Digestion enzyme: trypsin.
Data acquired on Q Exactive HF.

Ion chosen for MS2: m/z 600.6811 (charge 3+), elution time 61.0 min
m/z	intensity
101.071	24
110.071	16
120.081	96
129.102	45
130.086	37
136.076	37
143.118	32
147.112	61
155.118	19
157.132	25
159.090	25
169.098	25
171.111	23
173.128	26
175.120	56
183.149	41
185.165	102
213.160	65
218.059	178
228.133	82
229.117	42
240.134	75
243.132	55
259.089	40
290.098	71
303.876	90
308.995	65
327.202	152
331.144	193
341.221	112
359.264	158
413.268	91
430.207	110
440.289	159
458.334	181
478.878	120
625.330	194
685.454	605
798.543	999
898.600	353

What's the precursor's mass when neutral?
The calculation (m/z − 1.00728) × 3 returns 1799.021 Da.

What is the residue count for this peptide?
Residues: 17.

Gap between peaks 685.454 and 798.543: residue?
Subtraction gives 113.089, which matches the residue mass of leucine or isoleucine (L/I) (113.084).

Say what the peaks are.
147.112 (y1 +K) | 359.264 (y3 +IV) | 458.334 (y4 +V) | 685.454 (y6 +NL) | 798.543 (y7 +L) | 218.059 (b2 +GC[Carbamidomethyl]) | 331.144 (b3 +I) | 430.207 (b4 +V) | 129.102 (y1-H2O) | 130.086 (y1-NH3) | 143.118 (int(AV-CO)) | 171.111 (int(AV)) | 185.165 (int(IV-CO)) | 213.160 (int(IV)) | 228.133 (int(LN)) | 229.117 (int(DL)) | 290.098 (int(SSD)) | 327.202 (int(VLN))

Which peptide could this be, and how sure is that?
GC[Carbamidomethyl]IVSSDLAVLNLVIVK
Match confidence: very strong
Could also be: none

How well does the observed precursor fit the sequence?
The theoretical m/z is 600.6815, which gives an error of -0.7 ppm.